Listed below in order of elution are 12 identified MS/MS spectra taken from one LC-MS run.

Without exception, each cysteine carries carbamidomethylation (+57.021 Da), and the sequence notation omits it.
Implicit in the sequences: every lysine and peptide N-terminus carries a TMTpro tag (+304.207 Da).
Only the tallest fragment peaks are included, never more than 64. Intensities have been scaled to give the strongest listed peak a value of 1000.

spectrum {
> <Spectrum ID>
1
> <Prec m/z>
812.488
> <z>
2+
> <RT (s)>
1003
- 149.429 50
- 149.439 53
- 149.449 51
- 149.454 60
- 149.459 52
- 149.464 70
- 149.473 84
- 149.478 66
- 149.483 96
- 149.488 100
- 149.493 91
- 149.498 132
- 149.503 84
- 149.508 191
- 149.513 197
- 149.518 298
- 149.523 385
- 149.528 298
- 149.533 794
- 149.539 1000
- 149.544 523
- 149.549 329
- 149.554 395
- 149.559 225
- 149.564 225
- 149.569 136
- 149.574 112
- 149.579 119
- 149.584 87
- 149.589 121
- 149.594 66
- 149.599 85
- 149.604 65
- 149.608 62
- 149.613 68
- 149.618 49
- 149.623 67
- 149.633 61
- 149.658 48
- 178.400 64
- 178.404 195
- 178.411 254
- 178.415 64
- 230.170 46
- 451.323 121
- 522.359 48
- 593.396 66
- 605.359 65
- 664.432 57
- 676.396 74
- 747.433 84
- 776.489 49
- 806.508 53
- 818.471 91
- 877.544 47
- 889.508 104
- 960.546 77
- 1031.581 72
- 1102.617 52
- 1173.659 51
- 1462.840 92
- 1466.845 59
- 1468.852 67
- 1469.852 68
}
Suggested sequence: GTAAAAAAAAAAK
How sure: 0.90
Not ruled out: -
Order taken from the database: G1-A4
Peaks accounted for:
- 451.323: y1
- 522.359: y2
- 593.396: y3
- 664.432: y4
- 806.508: y6
- 877.544: y7
- 605.359: b4
- 676.396: b5
- 747.433: b6
- 818.471: b7
- 889.508: b8
- 960.546: b9
- 1031.581: b10
- 1102.617: b11
- 1173.659: b12

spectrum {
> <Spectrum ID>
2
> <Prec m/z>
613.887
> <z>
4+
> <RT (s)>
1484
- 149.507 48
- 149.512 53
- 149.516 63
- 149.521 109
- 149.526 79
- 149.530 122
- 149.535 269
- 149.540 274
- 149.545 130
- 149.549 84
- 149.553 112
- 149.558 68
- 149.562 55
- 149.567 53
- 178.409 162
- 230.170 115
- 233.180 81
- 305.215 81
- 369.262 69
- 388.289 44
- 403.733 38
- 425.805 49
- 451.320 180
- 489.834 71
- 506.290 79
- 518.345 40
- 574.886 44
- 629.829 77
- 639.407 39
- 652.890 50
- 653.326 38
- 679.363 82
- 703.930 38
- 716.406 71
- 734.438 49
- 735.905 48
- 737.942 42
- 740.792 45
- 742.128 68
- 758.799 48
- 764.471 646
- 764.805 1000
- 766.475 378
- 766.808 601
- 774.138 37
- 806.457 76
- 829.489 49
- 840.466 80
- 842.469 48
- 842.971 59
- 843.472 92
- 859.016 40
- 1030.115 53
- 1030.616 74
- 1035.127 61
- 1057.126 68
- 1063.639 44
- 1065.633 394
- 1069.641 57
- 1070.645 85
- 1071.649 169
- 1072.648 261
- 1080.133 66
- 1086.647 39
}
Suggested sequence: KIQGIEEYKK
How sure: 0.90
Not ruled out: -
Order taken from the database: Y8-K9
Peaks accounted for:
- 451.320: y1
- 652.890: y5²⁺
- 737.942: y7²⁺
- 369.262: b1²⁺
- 425.805: b2²⁺
- 489.834: b3²⁺
- 518.345: b4²⁺
- 574.886: b5²⁺
- 639.407: b6²⁺
- 703.930: b7²⁺
- 305.215: intact tag

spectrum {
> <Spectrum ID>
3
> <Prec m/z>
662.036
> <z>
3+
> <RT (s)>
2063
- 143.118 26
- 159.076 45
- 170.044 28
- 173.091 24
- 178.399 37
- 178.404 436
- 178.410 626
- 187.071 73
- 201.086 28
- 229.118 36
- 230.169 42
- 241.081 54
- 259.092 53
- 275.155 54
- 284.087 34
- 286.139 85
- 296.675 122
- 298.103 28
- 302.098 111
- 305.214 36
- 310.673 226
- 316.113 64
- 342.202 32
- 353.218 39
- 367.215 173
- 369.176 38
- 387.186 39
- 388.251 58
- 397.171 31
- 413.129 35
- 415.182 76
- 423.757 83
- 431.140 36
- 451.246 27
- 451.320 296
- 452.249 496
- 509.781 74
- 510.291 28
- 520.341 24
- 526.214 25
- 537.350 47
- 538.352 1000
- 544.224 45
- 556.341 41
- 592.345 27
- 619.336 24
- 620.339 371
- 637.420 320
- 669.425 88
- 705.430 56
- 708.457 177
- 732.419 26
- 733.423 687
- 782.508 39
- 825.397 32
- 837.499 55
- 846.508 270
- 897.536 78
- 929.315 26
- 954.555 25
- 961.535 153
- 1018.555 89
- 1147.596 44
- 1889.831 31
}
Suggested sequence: M(ox)PAILDGEEAVSK
How sure: 0.99
Not ruled out: -
Order taken from the database: P2-A3
Peaks accounted for:
- 451.320: y1
- 538.352: y2
- 637.420: y3
- 708.457: y4
- 837.499: y5
- 452.249: b1
- 620.339: b3
- 733.423: b4
- 846.508: b5
- 961.535: b6
- 1018.555: b7
- 1147.596: b8
- 520.341: y2-H2O
- 556.341: b3-CH4SO
- 669.425: b4-CH4SO
- 782.508: b5-CH4SO
- 897.536: b6-CH4SO
- 954.555: b7-CH4SO
- 592.345: a3
- 705.430: a4
- 159.076: int(GE-CO)
- 173.091: int(EA-CO)
- 187.071: int(GE)
- 201.086: int(EA)
- 229.118: int(LD)
- 241.081: int(EE-H2O)
- 259.092: int(EE)
- 284.087: int(DGE-H2O)
- 286.139: int(LDG)
- 298.103: int(GEE-H2O)
- 302.098: int(DGE)
- 316.113: int(GEE)
- 342.202: int(ILD)
- 387.186: int(EAVS)
- 415.182: int(LDGE)
- 431.140: int(DGEE)
- 510.291: int(PAILD)
- 305.214: intact tag

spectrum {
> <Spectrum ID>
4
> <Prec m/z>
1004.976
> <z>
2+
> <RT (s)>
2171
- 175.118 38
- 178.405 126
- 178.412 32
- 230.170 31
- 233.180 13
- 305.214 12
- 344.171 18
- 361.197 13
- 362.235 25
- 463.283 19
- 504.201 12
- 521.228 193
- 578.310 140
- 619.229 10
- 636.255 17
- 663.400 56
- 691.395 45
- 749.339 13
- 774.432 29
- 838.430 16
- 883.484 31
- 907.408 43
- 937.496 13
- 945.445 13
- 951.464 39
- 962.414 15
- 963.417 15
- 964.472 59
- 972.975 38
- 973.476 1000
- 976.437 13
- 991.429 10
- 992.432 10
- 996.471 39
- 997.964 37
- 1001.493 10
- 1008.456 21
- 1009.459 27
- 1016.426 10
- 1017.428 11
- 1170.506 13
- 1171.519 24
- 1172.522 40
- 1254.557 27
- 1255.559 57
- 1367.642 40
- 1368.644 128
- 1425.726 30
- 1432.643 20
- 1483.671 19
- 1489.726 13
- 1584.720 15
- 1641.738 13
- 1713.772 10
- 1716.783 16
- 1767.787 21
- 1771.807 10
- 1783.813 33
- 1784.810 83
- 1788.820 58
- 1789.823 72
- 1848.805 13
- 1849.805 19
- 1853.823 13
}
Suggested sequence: GTDIM(ox)YTGTLDCWR
How sure: 0.99
Not ruled out: -
Order taken from the database: G8-T9
Peaks accounted for:
- 175.118: y1
- 361.197: y2
- 521.228: y3
- 636.255: y4
- 749.339: y5
- 907.408: y7
- 1008.456: y8
- 1171.519: y9
- 362.235: b1
- 463.283: b2
- 578.310: b3
- 691.395: b4
- 838.430: b5
- 1001.493: b6
- 344.171: y2-NH3
- 504.201: y3-NH3
- 619.229: y4-NH3
- 991.429: y8-NH3
- 1254.557: y10-CH4SO
- 1367.642: y11-CH4SO
- 774.432: b5-CH4SO
- 937.496: b6-CH4SO
- 663.400: a4
- 972.975: prec-CH4SO²⁺
- 305.214: intact tag
- 992.432: y8-NH3 M+1
- 1009.459: y8 M+1

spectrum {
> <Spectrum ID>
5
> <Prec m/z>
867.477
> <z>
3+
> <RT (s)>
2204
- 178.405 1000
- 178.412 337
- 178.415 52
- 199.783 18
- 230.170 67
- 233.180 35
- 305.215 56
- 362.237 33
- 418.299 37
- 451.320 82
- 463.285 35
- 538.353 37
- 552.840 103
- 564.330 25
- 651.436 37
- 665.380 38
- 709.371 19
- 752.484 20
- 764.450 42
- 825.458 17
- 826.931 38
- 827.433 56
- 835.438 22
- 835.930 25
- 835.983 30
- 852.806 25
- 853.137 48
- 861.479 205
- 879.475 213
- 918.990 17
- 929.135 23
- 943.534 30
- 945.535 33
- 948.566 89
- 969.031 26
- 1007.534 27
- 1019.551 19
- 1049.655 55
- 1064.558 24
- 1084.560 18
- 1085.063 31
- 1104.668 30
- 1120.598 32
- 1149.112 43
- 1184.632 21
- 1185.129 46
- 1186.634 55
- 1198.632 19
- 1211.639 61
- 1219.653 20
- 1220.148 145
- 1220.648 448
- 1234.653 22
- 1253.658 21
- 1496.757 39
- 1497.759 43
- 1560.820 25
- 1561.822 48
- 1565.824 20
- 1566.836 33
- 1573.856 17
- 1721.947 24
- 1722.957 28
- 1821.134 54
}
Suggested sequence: GTTTVDGAGFGIDRPAELSK
How sure: 0.99
Not ruled out: -
Order taken from the database: G7-A8, F10-D13, P15-E17
Peaks accounted for:
- 451.320: y1
- 538.353: y2
- 651.436: y3
- 948.566: y6
- 1104.668: y7
- 552.840: y7²⁺
- 1721.947: y14
- 861.479: y14²⁺
- 918.990: y15²⁺
- 362.237: b1
- 463.285: b2
- 564.330: b3
- 665.380: b4
- 764.450: b5
- 879.475: b6
- 1007.534: b8
- 1064.558: b9
- 1496.757: b13
- 826.931: b14²⁺
- 305.215: intact tag
- 827.433: b14²⁺ M+1
- 1497.759: b13 M+1
- 1722.957: y14 M+1

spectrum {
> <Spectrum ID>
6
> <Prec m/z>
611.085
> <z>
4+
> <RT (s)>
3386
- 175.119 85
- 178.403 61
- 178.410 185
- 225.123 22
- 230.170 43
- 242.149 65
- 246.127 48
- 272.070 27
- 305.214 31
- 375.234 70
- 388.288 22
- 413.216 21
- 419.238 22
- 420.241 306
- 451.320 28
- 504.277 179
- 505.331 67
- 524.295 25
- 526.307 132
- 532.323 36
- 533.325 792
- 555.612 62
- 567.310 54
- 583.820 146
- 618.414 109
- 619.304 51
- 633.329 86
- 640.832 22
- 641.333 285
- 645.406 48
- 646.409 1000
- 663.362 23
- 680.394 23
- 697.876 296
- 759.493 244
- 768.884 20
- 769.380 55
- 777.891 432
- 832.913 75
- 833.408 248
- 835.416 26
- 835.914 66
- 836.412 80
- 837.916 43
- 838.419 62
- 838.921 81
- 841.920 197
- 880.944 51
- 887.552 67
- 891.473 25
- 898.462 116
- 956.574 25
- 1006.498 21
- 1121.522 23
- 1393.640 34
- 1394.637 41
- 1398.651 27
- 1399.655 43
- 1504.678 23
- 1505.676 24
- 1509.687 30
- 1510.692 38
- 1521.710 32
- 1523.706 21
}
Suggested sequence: DLILQCLDDKDESIR
How sure: 0.99
Not ruled out: -
Order taken from the database: S13-I14
Peaks accounted for:
- 175.119: y1
- 375.234: y3
- 504.277: y4
- 619.304: y5
- 526.307: y6²⁺
- 583.820: y7²⁺
- 641.333: y8²⁺
- 697.876: y9²⁺
- 777.891: y10²⁺
- 841.920: y11²⁺
- 898.462: y12²⁺
- 420.241: b1
- 533.325: b2
- 646.409: b3
- 759.493: b4
- 887.552: b5
- 768.884: y10-H2O²⁺
- 769.380: y10-NH3²⁺
- 832.913: y11-H2O²⁺
- 833.408: y11-NH3²⁺
- 505.331: a2
- 618.414: a3
- 242.149: int(LQ)
- 663.362: int(DDK)
- 305.214: intact tag

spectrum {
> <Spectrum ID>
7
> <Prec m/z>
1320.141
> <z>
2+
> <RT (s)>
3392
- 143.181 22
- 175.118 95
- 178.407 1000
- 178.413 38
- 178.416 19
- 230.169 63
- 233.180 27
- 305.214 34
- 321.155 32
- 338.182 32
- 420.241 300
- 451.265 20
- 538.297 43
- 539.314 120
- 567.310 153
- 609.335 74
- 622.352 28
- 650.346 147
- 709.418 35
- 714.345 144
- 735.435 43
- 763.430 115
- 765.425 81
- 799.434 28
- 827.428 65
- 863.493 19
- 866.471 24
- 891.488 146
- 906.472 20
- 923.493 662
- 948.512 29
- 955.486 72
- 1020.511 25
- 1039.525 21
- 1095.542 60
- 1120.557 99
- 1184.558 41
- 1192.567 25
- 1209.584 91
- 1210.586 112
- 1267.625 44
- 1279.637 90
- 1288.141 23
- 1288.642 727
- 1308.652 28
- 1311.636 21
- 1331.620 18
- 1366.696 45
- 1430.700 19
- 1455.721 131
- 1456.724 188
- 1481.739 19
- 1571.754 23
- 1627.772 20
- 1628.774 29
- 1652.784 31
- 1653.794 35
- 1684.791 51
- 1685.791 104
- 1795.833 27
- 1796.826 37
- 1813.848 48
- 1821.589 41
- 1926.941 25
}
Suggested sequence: DFM(ox)IQGGDFVNGDGTGVASIYR
How sure: 0.99
Not ruled out: -
Order taken from the database: G7-D8, G12-D13, G16-V17
Peaks accounted for:
- 175.118: y1
- 338.182: y2
- 451.265: y3
- 538.297: y4
- 609.335: y5
- 765.425: y7
- 866.471: y8
- 923.493: y9
- 1095.542: y11
- 1209.584: y12
- 1308.652: y13
- 1455.721: y14
- 1627.772: y16
- 1684.791: y17
- 420.241: b1
- 567.310: b2
- 714.345: b3
- 827.428: b4
- 955.486: b5
- 1184.558: b8
- 1331.620: b9
- 1430.700: b10
- 321.155: y2-NH3
- 906.472: y9-NH3
- 1020.511: y10-H2O
- 1192.567: y12-NH3
- 1795.833: y18-NH3
- 650.346: b3-CH4SO
- 763.430: b4-CH4SO
- 891.488: b5-CH4SO
- 948.512: b6-CH4SO
- 1120.557: b8-CH4SO
- 1267.625: b9-CH4SO
- 1366.696: b10-CH4SO
- 1652.784: b13-CH4SO
- 539.314: a2
- 799.434: a4
- 1288.141: prec-CH4SO²⁺
- 1311.636: prec-NH3²⁺
- 305.214: intact tag
- 1210.586: y12 M+1
- 1456.724: y14 M+1
- 1628.774: y16 M+1
- 1653.794: b13-CH4SO M+1
- 1796.826: y18-NH3 M+1

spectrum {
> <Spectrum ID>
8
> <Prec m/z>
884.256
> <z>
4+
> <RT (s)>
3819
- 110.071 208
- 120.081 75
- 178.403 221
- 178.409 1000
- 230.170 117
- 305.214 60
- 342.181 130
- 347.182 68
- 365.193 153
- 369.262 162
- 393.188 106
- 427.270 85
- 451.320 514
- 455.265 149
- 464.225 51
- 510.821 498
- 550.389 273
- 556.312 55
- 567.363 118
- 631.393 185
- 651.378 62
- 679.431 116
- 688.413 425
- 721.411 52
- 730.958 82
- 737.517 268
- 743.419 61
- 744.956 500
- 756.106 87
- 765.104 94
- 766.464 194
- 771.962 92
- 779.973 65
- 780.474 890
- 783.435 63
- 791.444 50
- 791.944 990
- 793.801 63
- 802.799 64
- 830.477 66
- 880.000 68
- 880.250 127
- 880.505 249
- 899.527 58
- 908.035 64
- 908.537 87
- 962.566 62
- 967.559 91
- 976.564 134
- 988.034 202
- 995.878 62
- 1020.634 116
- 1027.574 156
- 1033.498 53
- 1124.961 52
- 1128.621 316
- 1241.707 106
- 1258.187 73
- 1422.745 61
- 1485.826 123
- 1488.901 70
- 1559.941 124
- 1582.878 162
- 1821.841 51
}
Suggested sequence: KPADLQNLAPGTHPPFITFNSEVK
How sure: 0.99
Not ruled out: -
Order taken from the database: P2-D4, P10-T12, P15-F16
Peaks accounted for:
- 451.320: y1
- 550.389: y2
- 679.431: y3
- 766.464: y4
- 880.505: y5
- 1027.574: y6
- 1128.621: y7
- 1241.707: y8
- 1485.826: y10
- 743.419: y10²⁺
- 1582.878: y11
- 791.944: y11²⁺
- 988.034: y15²⁺
- 737.517: b1
- 369.262: b1²⁺
- 1020.634: b4
- 510.821: b4²⁺
- 567.363: b5²⁺
- 631.393: b6²⁺
- 688.413: b7²⁺
- 1488.901: b8
- 744.956: b8²⁺
- 1559.941: b9
- 780.474: b9²⁺
- 908.035: b12²⁺
- 976.564: b13²⁺
- 651.378: b13³⁺
- 765.104: b16³⁺
- 802.799: b17³⁺
- 783.435: y11-NH3²⁺
- 771.962: b9-NH3²⁺
- 899.527: b12-NH3²⁺
- 967.559: b13-H2O²⁺
- 880.000: prec-NH3⁴⁺
- 342.181: int(PPF)
- 393.188: int(PGTH)
- 455.265: int(PPFI)
- 556.312: int(PPFIT)
- 110.071: imm H
- 120.081: imm F
- 305.214: intact tag
- 880.250: prec-NH3⁴⁺ M+1
- 908.537: b12²⁺ M+1

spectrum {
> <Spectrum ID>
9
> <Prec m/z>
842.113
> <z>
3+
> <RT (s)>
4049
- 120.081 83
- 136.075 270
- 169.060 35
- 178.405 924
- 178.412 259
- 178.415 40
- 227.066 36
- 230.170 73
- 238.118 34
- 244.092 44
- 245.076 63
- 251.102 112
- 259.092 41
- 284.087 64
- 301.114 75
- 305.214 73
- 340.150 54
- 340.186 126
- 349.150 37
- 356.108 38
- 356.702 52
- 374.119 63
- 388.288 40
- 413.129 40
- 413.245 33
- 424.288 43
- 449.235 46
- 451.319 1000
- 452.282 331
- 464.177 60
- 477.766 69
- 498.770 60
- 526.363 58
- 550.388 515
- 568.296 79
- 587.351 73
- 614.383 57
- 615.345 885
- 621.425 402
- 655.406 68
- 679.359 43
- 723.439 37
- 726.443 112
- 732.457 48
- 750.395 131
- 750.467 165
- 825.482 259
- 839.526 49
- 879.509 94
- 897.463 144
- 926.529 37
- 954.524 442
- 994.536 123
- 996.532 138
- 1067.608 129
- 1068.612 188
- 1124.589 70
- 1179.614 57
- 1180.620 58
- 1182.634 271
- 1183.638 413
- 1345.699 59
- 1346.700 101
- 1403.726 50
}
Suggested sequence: FYPLEIDYGQDEEAVK
How sure: 0.99
Not ruled out: -
Order taken from the database: P3-L4, G9-Q10
Peaks accounted for:
- 451.319: y1
- 550.388: y2
- 621.425: y3
- 750.467: y4
- 879.509: y5
- 994.536: y6
- 1179.614: y8
- 452.282: b1
- 615.345: b2
- 825.482: b4
- 954.524: b5
- 1067.608: b6
- 1182.634: b7
- 1345.699: b8
- 732.457: y4-H2O
- 424.288: a1
- 587.351: a2
- 926.529: a5
- 227.066: int(DE-H2O)
- 244.092: int(QD)
- 245.076: int(DE)
- 259.092: int(EE)
- 301.114: int(GQD)
- 340.186: int(PLE)
- 349.150: int(YGQ)
- 356.108: int(DEE-H2O)
- 374.119: int(DEE)
- 464.177: int(DYGQ)
- 568.296: int(PLEID)
- 120.081: imm F
- 136.075: imm Y
- 305.214: intact tag
- 1180.620: y8 M+1

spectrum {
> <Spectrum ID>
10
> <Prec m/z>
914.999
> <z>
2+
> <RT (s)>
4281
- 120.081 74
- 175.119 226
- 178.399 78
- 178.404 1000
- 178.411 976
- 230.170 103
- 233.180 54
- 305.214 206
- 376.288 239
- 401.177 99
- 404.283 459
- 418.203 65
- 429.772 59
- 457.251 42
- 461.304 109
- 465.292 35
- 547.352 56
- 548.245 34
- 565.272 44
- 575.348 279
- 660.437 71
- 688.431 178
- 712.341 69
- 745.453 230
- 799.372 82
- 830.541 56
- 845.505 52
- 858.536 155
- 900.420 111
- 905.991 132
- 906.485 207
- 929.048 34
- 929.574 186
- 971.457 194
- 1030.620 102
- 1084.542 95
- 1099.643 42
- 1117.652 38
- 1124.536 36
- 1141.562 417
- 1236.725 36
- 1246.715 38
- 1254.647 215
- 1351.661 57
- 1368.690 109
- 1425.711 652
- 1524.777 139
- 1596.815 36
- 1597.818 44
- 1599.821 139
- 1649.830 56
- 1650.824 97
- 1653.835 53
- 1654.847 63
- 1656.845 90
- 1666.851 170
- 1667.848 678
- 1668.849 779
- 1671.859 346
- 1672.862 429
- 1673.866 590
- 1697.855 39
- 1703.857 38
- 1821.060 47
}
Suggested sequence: VGNLGLATSFFNER
How sure: 0.99
Not ruled out: -
Order taken from the database: N12-E13
Peaks accounted for:
- 175.119: y1
- 418.203: y3
- 565.272: y4
- 712.341: y5
- 799.372: y6
- 900.420: y7
- 971.457: y8
- 1084.542: y9
- 1141.562: y10
- 1254.647: y11
- 1368.690: y12
- 1425.711: y13
- 404.283: b1
- 461.304: b2
- 575.348: b3
- 688.431: b4
- 745.453: b5
- 858.536: b6
- 929.574: b7
- 1030.620: b8
- 1117.652: b9
- 401.177: y3-NH3
- 548.245: y4-NH3
- 1124.536: y10-NH3
- 1351.661: y12-NH3
- 1099.643: b9-H2O
- 1246.715: b10-H2O
- 376.288: a1
- 547.352: a3
- 660.437: a4
- 830.541: a6
- 905.991: prec-H2O²⁺
- 906.485: prec-NH3²⁺
- 120.081: imm F
- 305.214: intact tag

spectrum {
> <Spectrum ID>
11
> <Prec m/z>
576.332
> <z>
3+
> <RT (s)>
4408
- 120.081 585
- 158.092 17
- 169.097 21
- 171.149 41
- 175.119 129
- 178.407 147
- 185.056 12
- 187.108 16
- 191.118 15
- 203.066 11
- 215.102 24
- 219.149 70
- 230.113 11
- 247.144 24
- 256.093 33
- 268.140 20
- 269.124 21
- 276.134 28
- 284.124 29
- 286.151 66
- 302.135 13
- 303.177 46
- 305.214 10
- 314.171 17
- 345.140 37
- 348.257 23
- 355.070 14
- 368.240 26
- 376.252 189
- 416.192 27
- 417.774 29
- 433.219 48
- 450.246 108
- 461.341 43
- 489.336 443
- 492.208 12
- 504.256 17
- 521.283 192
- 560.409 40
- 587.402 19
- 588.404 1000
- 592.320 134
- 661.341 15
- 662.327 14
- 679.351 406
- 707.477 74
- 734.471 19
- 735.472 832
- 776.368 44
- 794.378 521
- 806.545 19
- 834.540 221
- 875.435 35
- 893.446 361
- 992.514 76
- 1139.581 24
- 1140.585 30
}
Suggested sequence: AIVFVVDSAAFQR
How sure: 0.99
Not ruled out: -
Order taken from the database: none
Peaks accounted for:
- 175.119: y1
- 303.177: y2
- 450.246: y3
- 521.283: y4
- 592.320: y5
- 679.351: y6
- 794.378: y7
- 893.446: y8
- 992.514: y9
- 1139.581: y10
- 376.252: b1
- 489.336: b2
- 588.404: b3
- 735.472: b4
- 834.540: b5
- 158.092: y1-NH3
- 286.151: y2-NH3
- 433.219: y3-NH3
- 504.256: y4-NH3
- 661.341: y6-H2O
- 662.327: y6-NH3
- 776.368: y7-H2O
- 875.435: y8-H2O
- 348.257: a1
- 461.341: a2
- 560.409: a3
- 707.477: a4
- 806.545: a5
- 185.056: int(DS-H2O)
- 187.108: int(VD-CO)
- 203.066: int(DS)
- 215.102: int(VD)
- 219.149: int(VF-CO)
- 230.113: int(SAA)
- 247.144: int(VF)
- 276.134: int(FQ)
- 284.124: int(VDS-H2O)
- 302.135: int(VDS)
- 314.171: int(VVD)
- 345.140: int(DSAA)
- 120.081: imm F
- 305.214: intact tag
- 1140.585: y10 M+1

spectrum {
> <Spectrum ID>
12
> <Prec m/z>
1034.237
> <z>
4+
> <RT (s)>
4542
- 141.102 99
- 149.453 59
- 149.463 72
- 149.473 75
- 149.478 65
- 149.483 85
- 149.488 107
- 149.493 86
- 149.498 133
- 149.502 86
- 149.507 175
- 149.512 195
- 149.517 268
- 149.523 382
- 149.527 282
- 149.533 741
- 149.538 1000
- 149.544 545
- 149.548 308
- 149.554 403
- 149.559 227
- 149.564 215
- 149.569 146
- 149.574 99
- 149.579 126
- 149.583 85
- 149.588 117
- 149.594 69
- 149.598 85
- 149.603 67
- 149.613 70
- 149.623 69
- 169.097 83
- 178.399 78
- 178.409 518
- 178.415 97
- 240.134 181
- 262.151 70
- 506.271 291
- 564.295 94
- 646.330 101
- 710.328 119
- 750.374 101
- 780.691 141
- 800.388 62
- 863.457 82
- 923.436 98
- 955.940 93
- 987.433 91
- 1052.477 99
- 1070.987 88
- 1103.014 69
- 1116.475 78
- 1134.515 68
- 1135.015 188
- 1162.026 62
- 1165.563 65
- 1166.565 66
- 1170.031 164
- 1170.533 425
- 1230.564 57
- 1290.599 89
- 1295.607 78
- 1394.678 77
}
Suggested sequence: GSDWLGDQDAIHYM(ox)TEQAPAAVVELENYGM(ox)PFSR
How sure: 0.90
Not ruled out: -
Order taken from the database: G1-D3, G6-H12, Y13-Q17, P19-L25, N27-Y28, G29-M30, P31-F32, S33-R34
Peaks accounted for:
- 262.151: y2
- 506.271: y4
- 710.328: y6
- 987.433: y8
- 1116.475: y9
- 564.295: b3
- 750.374: b4
- 863.457: b5
- 800.388: b12²⁺
- 1134.515: b17²⁺
- 1170.031: b18²⁺
- 646.330: y6-CH4SO
- 923.436: y8-CH4SO
- 1052.477: y9-CH4SO
- 1165.563: y10-CH4SO
- 1166.565: y10-CH4SO M+1
- 1170.533: b18²⁺ M+1

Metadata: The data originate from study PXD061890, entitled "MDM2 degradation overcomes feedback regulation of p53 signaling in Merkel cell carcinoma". The sample derives from Homo sapiens. Cleaved with trypsin. Acquisition: HCD on Orbitrap Fusion Lumos.